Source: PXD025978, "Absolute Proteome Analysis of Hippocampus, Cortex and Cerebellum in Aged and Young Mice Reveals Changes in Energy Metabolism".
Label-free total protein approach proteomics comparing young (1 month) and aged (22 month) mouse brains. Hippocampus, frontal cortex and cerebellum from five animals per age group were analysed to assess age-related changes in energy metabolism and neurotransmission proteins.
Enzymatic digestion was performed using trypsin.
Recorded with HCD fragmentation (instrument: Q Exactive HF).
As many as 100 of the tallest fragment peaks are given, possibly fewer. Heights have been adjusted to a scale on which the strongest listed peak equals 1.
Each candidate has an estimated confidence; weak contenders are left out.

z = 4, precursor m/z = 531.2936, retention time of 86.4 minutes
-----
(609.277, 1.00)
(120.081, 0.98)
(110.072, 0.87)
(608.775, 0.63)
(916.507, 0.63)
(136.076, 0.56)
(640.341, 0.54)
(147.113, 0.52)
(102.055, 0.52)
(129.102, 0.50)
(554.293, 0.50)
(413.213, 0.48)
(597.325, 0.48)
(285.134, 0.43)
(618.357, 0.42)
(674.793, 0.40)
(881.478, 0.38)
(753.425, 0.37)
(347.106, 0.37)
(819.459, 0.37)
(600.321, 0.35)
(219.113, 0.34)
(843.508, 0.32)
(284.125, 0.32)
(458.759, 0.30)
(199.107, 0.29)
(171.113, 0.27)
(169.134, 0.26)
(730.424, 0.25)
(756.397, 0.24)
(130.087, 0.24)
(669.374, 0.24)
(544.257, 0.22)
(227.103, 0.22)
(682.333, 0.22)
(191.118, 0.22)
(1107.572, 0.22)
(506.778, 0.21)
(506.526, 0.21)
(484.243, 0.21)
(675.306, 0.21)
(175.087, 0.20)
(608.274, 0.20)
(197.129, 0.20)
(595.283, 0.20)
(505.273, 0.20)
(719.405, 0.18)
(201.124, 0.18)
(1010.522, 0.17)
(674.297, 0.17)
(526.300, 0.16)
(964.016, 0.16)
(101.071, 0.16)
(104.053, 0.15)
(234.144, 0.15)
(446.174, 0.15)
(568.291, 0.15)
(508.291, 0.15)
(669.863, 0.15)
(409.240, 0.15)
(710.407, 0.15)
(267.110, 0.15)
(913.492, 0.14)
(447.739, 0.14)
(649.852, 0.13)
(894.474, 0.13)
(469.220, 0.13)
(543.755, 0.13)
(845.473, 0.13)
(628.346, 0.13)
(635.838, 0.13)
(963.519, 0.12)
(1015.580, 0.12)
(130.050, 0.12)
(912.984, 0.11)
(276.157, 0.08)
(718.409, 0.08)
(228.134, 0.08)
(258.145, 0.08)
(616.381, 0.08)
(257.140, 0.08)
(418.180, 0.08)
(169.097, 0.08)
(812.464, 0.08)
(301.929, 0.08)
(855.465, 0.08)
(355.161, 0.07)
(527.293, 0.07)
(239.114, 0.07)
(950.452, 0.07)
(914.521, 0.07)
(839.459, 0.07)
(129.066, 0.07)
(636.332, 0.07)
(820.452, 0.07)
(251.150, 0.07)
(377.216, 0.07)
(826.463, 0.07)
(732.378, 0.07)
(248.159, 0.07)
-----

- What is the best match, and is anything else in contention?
  VPTFVRMLAPEGALNIHEK (0.99)

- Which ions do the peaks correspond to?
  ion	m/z
immonium F	120.081
immonium H	110.072
y5	640.341
y1	147.113
immonium E	102.055
y1-H2O	129.102
y10++	554.293
y3	413.213
y8	881.478
y6	753.425
internal-PEG	284.125
a2	169.134
y1-NH3	130.087
y10	1107.572
y18++++ isotope	506.778
y18++++	506.526
b2	197.129
y9	1010.522
y4	526.300
y17++ isotope	964.016
immonium M	104.053
b9++	508.291
y16++ isotope	913.492
b12++	649.852
y17++	963.519
b9	1015.580
y16++	912.984
y2	276.157
y2-H2O	258.145
b16++	855.465
internal-APEG	355.161
y15++	839.459
y6++	377.216